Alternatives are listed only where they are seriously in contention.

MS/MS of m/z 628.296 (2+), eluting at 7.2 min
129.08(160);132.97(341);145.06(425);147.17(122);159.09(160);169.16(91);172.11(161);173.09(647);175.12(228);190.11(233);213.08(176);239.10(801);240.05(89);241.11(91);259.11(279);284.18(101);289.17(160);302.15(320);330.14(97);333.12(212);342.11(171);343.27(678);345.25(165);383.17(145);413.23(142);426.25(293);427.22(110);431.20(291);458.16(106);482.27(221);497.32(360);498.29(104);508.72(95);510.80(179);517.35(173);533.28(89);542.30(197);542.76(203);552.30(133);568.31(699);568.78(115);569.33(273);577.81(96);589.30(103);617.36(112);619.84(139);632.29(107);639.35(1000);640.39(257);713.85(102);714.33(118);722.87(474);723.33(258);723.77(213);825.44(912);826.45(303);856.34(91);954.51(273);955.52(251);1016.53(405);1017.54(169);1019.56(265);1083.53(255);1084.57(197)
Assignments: 175.12: y1 | 289.17: y2 | 426.25: y3 | 497.32: y4 | 568.31: y5 | 639.35: y6 | 825.44: y7 | 954.51: y8 | 1083.53: y9 | 542.30: y9^2 | 577.81: y10^2 | 173.09: b2 | 302.15: b3 | 431.20: b4 | 617.36: b5 | 284.18: b3-H2O | 413.23: b4-H2O | 145.06: a2 | 589.30: a5 | 159.09: imm(W) | 427.22: y3+i | 498.29: y4+i | 640.39: y6+i | 826.45: y7+i | 1084.57: y9+i
Matches:
1. TAEEWAAAHNR, 0.99
Formula: C53H78N18O18
Share of listed intensity explained: 49%
Protein: Heat shock protein DnaJ domain protein (Nmar_1767, A9A3W3)
Species: Nitrosopumilus maritimus
Measured neutral mass: 1254.577 Da
Stretches of unproven order: none

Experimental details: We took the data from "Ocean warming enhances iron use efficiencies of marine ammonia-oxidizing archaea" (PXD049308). Sample source (organism): Nitrosopumilus maritimus SCM1. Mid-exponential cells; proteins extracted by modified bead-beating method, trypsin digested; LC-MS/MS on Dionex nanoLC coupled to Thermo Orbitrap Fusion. Sample details: strain: SCM1; material: whole cells; medium: trace metal clean medium with 1 mM ammonia. Proteins were proteolysed with trypsin. The instrument was Orbitrap Fusion. The fragment scans are low resolution (about ±0.5 m/z).